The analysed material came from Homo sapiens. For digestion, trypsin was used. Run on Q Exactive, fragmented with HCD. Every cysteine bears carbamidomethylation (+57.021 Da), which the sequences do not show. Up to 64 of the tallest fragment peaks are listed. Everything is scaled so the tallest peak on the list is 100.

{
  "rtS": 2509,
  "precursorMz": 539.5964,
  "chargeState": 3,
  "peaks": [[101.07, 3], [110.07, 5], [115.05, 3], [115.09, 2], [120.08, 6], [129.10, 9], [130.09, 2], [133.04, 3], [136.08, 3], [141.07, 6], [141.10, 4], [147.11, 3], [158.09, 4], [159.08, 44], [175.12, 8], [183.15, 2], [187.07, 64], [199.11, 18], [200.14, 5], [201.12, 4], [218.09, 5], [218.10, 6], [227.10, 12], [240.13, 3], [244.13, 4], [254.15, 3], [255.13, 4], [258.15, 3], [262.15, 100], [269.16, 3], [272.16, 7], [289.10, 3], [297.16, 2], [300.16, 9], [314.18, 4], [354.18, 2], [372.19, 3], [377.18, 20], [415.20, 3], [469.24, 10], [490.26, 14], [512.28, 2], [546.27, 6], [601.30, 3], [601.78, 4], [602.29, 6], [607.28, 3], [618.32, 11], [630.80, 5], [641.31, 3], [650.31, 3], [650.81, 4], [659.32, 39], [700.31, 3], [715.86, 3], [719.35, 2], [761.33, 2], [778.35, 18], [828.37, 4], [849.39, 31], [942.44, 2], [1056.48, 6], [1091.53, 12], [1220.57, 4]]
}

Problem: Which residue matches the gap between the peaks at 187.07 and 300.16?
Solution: Gap 113.09: leucine or isoleucine (L/I), residue mass 113.08.

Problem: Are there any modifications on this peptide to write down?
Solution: Yes, modified as follows: a diglycine remnant of ubiquitin on K6.

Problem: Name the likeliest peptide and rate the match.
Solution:
  DALPEK[GG]ACQLDSR (99%)

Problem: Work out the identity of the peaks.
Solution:
101.07,immonium Q
133.04,immonium C(cam)
158.09,y1-NH3
159.08,a2
175.12,y1
187.07,b2
199.11,int PE-CO
227.10,int PE
262.15,y2
272.16,a3
289.10,int CQ
300.16,b3
314.18,int K[GG]A
354.18,int EK[GG]-H2O
372.19,int EK[GG]
377.18,y3
469.24,int PEK[GG]
490.26,y4
546.27,y8++
601.30,y5-NH3
601.78,y9-H2O++
618.32,y5
650.31,y10-H2O++
650.81,y10-NH3++
659.32,y10++
700.31,int PEK[GG]AC
715.86,y11++
761.33,y6-NH3
778.35,y6
828.37,int PEK[GG]ACQ
849.39,y7
1091.53,y8
1220.57,y9

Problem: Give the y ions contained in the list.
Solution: y1, y2, y3, y4, y5, y6, y7, y8, y9, y10 and y11.

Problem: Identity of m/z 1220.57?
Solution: m/z 1220.57 is labelled y9, which refers to the last 9 residues (EKACQLDSR), charge 1+.

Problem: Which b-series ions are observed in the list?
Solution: b2 and b3.

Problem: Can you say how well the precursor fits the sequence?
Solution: The calculated m/z equals 539.5947; accordingly, the error equals +3.1 ppm.